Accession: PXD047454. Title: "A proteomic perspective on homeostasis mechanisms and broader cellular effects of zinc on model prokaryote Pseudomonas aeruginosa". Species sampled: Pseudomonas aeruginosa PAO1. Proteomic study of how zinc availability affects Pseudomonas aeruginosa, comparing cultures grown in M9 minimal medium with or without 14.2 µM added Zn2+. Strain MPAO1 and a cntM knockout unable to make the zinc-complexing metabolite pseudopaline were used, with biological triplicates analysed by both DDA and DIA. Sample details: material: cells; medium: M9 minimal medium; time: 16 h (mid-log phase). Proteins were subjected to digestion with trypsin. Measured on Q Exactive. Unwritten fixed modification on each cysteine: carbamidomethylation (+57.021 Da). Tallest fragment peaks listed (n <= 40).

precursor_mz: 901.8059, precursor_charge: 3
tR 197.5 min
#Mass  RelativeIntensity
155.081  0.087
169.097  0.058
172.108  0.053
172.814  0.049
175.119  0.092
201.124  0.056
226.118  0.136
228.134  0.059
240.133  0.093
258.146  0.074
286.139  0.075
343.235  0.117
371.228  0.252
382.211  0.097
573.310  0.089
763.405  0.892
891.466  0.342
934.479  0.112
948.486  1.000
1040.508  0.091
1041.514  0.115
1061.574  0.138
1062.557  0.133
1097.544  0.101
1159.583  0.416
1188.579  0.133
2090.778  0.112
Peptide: LSGLPALADDSGLAVDFLGGAPGIYSAR (low) / ISGLPALADDSGLAVDFLGGAPGIYSAR (low)
These differ only by I and L, which have the same mass.
Annotated peaks, taking the likeliest candidate: 155.081 [internal-PG], 169.097 [internal-PA], 175.119 [y1], 201.124 [b2], 226.118 [internal-GAP], 228.134 [internal-LGG], 240.133 [b3-18], 258.146 [b3], 286.139 [internal-AVD], 343.235 [a4], 371.228 [b4], 382.211 [y7^2], 763.405 [y7], 891.466 [y9], 948.486 [y10], 1061.574 [y11], 1097.544 [b12]